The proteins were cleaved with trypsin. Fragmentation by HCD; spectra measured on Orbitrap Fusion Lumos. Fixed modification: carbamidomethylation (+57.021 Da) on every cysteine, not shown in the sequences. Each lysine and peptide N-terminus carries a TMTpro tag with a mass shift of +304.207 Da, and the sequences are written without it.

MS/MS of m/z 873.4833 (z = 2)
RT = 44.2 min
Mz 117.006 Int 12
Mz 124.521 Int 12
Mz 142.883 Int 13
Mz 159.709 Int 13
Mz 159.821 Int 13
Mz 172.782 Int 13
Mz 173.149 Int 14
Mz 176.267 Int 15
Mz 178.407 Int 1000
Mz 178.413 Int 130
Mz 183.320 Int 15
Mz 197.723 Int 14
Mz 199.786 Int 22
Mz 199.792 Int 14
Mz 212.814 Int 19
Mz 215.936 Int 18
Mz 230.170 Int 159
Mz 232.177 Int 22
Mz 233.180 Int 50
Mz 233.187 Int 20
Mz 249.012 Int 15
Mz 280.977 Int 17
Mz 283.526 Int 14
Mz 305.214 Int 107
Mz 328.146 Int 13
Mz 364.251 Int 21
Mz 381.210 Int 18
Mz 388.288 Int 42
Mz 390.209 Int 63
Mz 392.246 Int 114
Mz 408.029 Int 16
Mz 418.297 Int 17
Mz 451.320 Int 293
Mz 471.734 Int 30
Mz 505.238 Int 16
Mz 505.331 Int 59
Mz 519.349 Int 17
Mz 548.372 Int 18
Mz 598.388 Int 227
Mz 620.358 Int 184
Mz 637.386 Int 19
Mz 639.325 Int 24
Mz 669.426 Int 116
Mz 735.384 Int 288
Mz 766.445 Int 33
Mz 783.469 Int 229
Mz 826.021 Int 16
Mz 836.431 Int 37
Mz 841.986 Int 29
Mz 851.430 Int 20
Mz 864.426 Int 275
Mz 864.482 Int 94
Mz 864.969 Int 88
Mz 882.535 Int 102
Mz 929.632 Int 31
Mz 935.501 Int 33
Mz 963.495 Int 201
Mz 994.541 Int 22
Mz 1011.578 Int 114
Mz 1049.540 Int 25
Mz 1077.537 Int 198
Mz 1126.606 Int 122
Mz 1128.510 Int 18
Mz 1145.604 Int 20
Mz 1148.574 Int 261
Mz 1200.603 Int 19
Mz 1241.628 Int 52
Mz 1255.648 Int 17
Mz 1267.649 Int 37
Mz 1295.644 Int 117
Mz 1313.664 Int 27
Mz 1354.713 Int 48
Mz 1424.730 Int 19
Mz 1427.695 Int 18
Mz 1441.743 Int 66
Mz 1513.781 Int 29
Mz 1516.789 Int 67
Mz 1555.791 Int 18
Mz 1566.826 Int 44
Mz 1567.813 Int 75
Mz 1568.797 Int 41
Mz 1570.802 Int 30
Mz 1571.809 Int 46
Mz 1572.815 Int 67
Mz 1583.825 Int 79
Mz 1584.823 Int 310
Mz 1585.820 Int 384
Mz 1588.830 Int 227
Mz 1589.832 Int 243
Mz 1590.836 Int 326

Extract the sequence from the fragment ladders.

For the precursor at m/z 873.4833 in charge state 2+, the neutral mass is 1744.952 Da.

Start at 19.018 (water plus a proton) and follow the y series from the C-terminus:
y1 451.320: +432.302 = K(+304.21)
y2 598.388: +147.068 = F
y3 669.426: +71.038 = A
y4 783.469: +114.043 = N
y5 882.535: +99.066 = V
y6 1011.578: +129.043 = E
y7 1126.606: +115.028 = D
y8 1241.628: +115.022 = D
y9 1354.713: +113.085 = L/I
Gap between the last y ion and the whole peptide (MH+): 391.25 = S with the terminal +304.21

We read the b series from the N-terminus, starting from a proton (1.007):
b1 392.246: +391.239 = S with the terminal +304.21
b2 505.331: +113.085 = L/I
b3 620.358: +115.027 = D
b4 735.384: +115.026 = D
b5 864.426: +129.042 = E
b6 963.495: +99.069 = V
b7 1077.537: +114.042 = N
b8 1148.574: +71.037 = A
b9 1295.644: +147.070 = F
Subtracting water and the last b ion from MH+: 432.30 = K(+304.21)

The peptide comes out as SLDDEVNAFK, calculated mass 1744.949 Da. The masses do not tell L from I, so that choice is not read from the ladders.

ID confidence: very strong, 99%
Fragment annotation: 451.320 y1 +K, 598.388 y2 +F, 669.426 y3 +A, 783.469 y4 +N, 882.535 y5 +V, 1011.578 y6 +E, 1126.606 y7 +D, 1241.628 y8 +D, 1354.713 y9 +L, 392.246 b1 +S, 505.331 b2 +L, 620.358 b3 +D, 735.384 b4 +D, 864.426 b5 +E, 963.495 b6 +V, 1077.537 b7 +N, 1148.574 b8 +A, 1295.644 b9 +F, 766.445 y4-NH3, 364.251 a1, 836.431 a5, 935.501 a6, 1049.540 a7, 1267.649 a9, 864.482 precursor-H2O^2, 864.969 precursor-NH3^2, 305.214 tag ion